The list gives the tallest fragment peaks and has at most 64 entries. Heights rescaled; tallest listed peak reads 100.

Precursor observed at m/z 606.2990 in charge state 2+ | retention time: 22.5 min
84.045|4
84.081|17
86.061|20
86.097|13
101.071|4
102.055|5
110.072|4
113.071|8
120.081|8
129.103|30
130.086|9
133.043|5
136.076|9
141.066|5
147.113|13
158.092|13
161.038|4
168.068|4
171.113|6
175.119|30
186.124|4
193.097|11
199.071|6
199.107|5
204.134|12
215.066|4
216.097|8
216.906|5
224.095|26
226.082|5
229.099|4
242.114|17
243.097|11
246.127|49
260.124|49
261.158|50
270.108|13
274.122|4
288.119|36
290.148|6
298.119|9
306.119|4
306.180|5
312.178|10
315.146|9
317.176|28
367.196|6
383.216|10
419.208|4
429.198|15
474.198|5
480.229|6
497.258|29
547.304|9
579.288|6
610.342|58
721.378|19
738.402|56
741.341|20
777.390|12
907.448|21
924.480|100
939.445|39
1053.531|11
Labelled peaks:
  175.119 y1 +R
  312.178 y2 +H
  383.216 y3 +A
  497.258 y4 +N
  610.342 y5 +L
  738.402 y6 +Q
  924.480 y7 +W
  1053.531 y8 +E
  288.119 b2 +[Carbamidomethyl]-TE
  474.198 b3 +W
  158.092 y1-NH3
  480.229 y4-NH3
  721.378 y6-NH3
  907.448 y7-NH3
  270.108 b2-H2O
  260.124 a2
  315.146 internal WQ
  84.045 immonium E-H2O
  86.097 immonium L/I
  101.071 immonium Q
  102.055 immonium E
  110.072 immonium H
Sequence: [Carbamidomethyl]-TEWQLNAHR, 85%
Chemical formula: C52H78N18O16
Share of listed intensity explained: 49%
Measured neutral mass: 1210.583 Da
Residues whose order the peaks leave open: none

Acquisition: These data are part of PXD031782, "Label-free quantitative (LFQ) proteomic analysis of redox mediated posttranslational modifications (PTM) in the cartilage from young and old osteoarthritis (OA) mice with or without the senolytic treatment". The biological material was derived from Mus musculus. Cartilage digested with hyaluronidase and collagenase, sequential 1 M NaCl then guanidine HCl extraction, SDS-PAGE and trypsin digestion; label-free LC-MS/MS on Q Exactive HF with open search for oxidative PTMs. Recorded for this sample: strain: C57BL/6; material: knee joint cartilage; health: osteoarthritis (anterior cruciate ligament transection). The digestion used trypsin. Spectra were acquired on Q Exactive HF.